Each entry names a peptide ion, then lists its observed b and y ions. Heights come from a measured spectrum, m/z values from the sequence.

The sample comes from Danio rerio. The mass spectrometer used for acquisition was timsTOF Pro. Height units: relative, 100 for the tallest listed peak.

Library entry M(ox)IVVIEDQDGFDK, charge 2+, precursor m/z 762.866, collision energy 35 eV
* [261.1267,28] (b2)
* [262.1397,32] (y2)
* [360.1952,100] (b3)
* [409.2082,20] (y3)
* [459.2636,41] (b4)
* [466.2296,24] (y4)
* [572.3477,19] (b5)
* [581.2566,13] (y5)
* [701.3902,22] (b6)
* [709.3151,29] (y6)
* [816.4172,13] (b7)
* [824.3421,21] (y7)
* [944.4758,19] (b8)
* [953.3847,16] (y8)
* [1066.4688,38] (y9)
* [1165.5371,14] (y10)
* [1264.6056,28] (y11)

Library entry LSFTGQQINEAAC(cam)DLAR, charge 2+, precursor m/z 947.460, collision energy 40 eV
* [201.1234,23] (b2)
* [246.1561,43] (y2)
* [348.1918,10] (b3)
* [359.2401,21] (y3)
* [449.2395,23] (b4)
* [474.2671,24] (y4)
* [506.2609,18] (b5)
* [634.2977,25] (y5)
* [634.3195,46] (b6)
* [705.3348,100] (y6)
* [762.3781,21] (b7)
* [776.3719,33] (y7)
* [875.4622,22] (b8)
* [905.4146,24] (y8)
* [989.5051,4] (b9)
* [1019.4575,30] (y9)
* [1118.5476,6] (b10)
* [1132.5415,35] (y10)
* [1189.5848,6] (b11)
* [1260.6001,5] (y11)
* [1260.6219,35] (b12)
* [1388.6587,11] (y12)
* [1445.6802,11] (y13)

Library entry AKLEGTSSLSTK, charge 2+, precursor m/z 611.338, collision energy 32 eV
* [200.1394,18] (b2)
* [248.1605,52] (y2)
* [313.2234,83] (b3)
* [335.1925,68] (y3)
* [442.2660,59] (b4)
* [448.2766,27] (y4)
* [499.2875,11] (b5)
* [535.3086,36] (y5)
* [600.3351,17] (b6)
* [622.3406,65] (y6)
* [687.3672,4] (b7)
* [723.3883,35] (y7)
* [774.3992,18] (b8)
* [780.4098,100] (y8)
* [887.4833,10] (b9)
* [909.4524,51] (y9)
* [974.5153,9] (b10)
* [1022.5364,13] (y10)
* [1075.5630,18] (b11)
* [1150.6313,4] (y11)

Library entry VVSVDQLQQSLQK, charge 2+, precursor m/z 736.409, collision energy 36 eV
* [275.1714,47] (y2)
* [286.1761,63] (b3)
* [385.2445,63] (b4)
* [388.2554,52] (y3)
* [475.2875,60] (y4)
* [500.2715,32] (b5)
* [603.3461,72] (y5)
* [628.3301,30] (b6)
* [731.4046,100] (y6)
* [741.4141,36] (b7)
* [844.4887,40] (y7)
* [869.4727,37] (b8)
* [972.5473,71] (y8)
* [997.5313,46] (b9)
* [1087.5742,46] (y9)
* [1186.6426,9] (y10)
* [1273.6747,19] (y11)

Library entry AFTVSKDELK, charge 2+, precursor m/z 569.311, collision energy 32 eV
* [219.1128,31] (b2)
* [260.1969,18] (y2)
* [320.1605,39] (b3)
* [389.2395,32] (y3)
* [419.2289,11] (b4)
* [504.2664,68] (y4)
* [506.2609,5] (b5)
* [632.3614,12] (y5)
* [719.3934,100] (y6)
* [749.3828,59] (b7)
* [818.4618,50] (y7)
* [878.4254,25] (b8)
* [919.5095,38] (y8)
* [991.5095,6] (b9)

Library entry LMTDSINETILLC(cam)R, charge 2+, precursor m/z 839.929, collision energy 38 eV
* [245.1318,23] (b2)
* [335.1496,28] (y2)
* [346.1795,28] (b3)
* [448.2337,83] (y3)
* [461.2065,25] (b4)
* [548.2385,28] (b5)
* [561.3177,100] (y4)
* [661.3225,10] (b6)
* [674.4018,56] (y5)
* [775.3655,17] (b7)
* [775.4495,40] (y6)
* [904.4081,6] (b8)
* [904.4921,42] (y7)
* [1005.4557,5] (b9)
* [1018.5350,18] (y8)
* [1118.5398,10] (b10)
* [1131.6190,12] (y9)
* [1218.6511,6] (y10)
* [1231.6239,10] (b11)
* [1333.6780,6] (y11)
* [1344.7079,11] (b12)
* [1434.7257,5] (y12)

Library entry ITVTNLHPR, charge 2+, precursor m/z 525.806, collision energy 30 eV
* [215.1390,9] (b2)
* [272.1717,3] (y2)
* [409.2306,49] (y3)
* [415.2551,13] (b4)
* [522.3147,21] (y4)
* [529.2980,15] (b5)
* [636.3576,27] (y5)
* [642.3821,3] (b6)
* [737.4053,100] (y6)
* [779.4410,12] (b7)
* [836.4737,29] (y7)
* [937.5214,30] (y8)

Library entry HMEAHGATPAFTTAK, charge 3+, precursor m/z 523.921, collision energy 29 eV
* [218.1499,20] (y2)
* [235.0968,28] (b4²⁺)
* [269.1067,19] (b2)
* [303.6263,46] (b5²⁺)
* [319.1976,38] (y3)
* [332.1370,30] (b6²⁺)
* [367.6556,46] (b7²⁺)
* [368.2054,38] (y7²⁺)
* [398.1493,32] (b3)
* [418.1794,50] (b8²⁺)
* [418.7292,58] (y8²⁺)
* [420.2453,14] (y4)
* [466.7058,28] (b9²⁺)
* [469.1864,69] (b4)
* [502.2244,44] (b10²⁺)
* [551.2880,27] (y11²⁺)
* [567.3137,11] (y5)
* [606.2453,24] (b5)
* [626.2824,17] (b12²⁺)
* [638.3508,17] (y6)
* [651.3279,33] (y13²⁺)
* [663.2668,21] (b6)
* [716.8481,14] (y14²⁺)
* [734.3039,5] (b7)
* [735.4036,100] (y7)
* [835.3516,10] (b8)
* [836.4512,6] (y8)
* [907.4883,14] (y9)
* [964.5098,26] (y10)
* [1003.4414,5] (b10)

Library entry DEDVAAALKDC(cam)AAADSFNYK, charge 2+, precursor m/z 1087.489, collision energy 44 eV
* [310.1761,100] (y2)
* [360.1038,27] (b3)
* [424.2191,50] (y3)
* [459.1722,46] (b4)
* [530.2093,49] (b5)
* [571.2875,9] (y4)
* [601.2464,10] (b6)
* [658.3195,21] (y5)
* [672.2835,31] (b7)
* [773.3464,20] (y6)
* [785.3676,22] (b8)
* [844.3835,10] (y7)
* [913.4625,32] (b9)
* [915.4207,9] (y8)
* [986.4578,25] (y9)
* [1028.4895,30] (b10)
* [1146.4884,30] (y10)
* [1330.5944,44] (b13)

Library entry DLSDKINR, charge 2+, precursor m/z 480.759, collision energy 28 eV
* [229.1183,37] (b2)
* [289.1619,29] (y2)
* [316.1503,17] (b3)
* [402.2459,70] (y3)
* [530.3409,55] (y4)
* [559.2722,6] (b5)
* [645.3679,39] (y5)
* [672.3563,36] (b6)
* [732.3999,100] (y6)